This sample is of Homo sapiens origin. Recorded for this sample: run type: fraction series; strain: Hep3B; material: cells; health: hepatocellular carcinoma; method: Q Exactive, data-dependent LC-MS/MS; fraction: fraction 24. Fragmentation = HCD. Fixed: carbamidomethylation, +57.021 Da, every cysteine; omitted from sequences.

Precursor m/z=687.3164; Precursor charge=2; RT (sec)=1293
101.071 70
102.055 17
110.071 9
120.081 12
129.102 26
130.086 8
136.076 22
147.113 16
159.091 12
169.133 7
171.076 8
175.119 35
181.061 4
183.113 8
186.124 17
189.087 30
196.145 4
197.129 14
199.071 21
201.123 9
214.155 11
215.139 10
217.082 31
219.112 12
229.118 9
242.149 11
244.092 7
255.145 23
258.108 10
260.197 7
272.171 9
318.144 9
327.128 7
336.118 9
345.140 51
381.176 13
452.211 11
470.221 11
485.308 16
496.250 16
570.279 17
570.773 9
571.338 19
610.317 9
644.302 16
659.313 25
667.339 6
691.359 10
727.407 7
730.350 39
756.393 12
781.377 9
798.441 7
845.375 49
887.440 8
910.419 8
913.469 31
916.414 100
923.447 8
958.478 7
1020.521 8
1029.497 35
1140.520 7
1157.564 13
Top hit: SEQIADAYSSFR
Posterior probability: 90%
Mods: none
Theoretical neutral mass: 1372.6259 Da
Explained intensity: 58%
From protein: Torsin-1A-interacting protein 1 (TOR1AIP1, Q5JTV8)
Protein positions: 426-437
Order not fixed by the main ion series: S1-E2, S9-F11
Marked peaks: Q immonium (101.07), E immonium (102.06), F immonium (120.08), Y immonium (136.08), y1 (175.12), a2 (189.09), b2-H2O (199.07), internal QI-CO (214.16), b2 (217.08), internal QI (242.15), internal EQ (258.11), b3-H2O (327.13), b3 (345.14), y4 (496.25), y10-H2O 2+ (570.28), y10-NH3 2+ (570.77), y5 (659.31), y6 (730.35), y7 (845.38), y8 (916.41), y9 (1029.50), y10-NH3 (1140.52), y10 (1157.56)